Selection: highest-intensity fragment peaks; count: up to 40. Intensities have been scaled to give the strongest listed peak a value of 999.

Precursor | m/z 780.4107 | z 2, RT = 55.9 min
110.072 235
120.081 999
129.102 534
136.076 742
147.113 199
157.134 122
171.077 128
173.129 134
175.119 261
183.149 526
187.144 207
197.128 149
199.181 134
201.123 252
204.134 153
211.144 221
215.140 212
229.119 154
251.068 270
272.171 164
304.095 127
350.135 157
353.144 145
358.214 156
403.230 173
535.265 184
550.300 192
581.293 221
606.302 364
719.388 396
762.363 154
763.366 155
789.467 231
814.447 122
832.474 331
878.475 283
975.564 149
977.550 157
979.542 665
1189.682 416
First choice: [-17.0265]-QASTPIFLLATAGMR 90%
Theoretical neutral mass: 1558.8177 Da
Mass error: -7.0 ppm
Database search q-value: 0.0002
Precursor neutral mass: 1558.807 Da
Stretches of unproven order: Q1-T4, P5-I6, T11-M14
Interpreted peaks:
120.081 → imm(F)
979.542 → y9
1189.682 → y11
719.388 → y7
606.302 → y6
832.474 → y8
175.119 → y1
581.293 → b6
535.265 → y5
358.214 → int. PIF
353.144 → b4-18

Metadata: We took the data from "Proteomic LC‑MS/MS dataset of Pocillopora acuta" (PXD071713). The sample was taken from Pocillopora acuta. Protease used: trypsin. MS instrument: Q Exactive HF | fragmentation: HCD.